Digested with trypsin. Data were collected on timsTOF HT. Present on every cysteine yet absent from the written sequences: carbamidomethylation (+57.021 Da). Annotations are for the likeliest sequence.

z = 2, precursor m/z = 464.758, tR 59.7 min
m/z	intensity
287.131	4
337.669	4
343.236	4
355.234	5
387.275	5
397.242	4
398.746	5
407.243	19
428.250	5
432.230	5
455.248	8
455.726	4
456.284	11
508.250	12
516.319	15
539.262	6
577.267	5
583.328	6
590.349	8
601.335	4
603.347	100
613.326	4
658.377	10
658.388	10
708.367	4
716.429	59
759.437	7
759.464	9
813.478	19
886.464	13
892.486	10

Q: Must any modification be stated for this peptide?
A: Modifications to report: none.

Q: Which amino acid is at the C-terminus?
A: Residue: arginine (R).

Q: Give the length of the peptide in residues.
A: 8 residues long.

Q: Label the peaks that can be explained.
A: 387.275 [y3+ +VIR] | 516.319 [y4+ +E] | 603.347 [y5+ +S] | 716.429 [y6+ +L] | 813.478 [y7+ +P] | 407.243 [y7++]

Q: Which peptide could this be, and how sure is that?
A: DPLSEVIR (prob. 0.99)

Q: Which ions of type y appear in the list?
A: y3, y4, y5, y6 and y7.

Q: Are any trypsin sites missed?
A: None present.

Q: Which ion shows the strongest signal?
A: It is y5+ at m/z 603.347: the last 5 residues (SEVIR), charge 1+.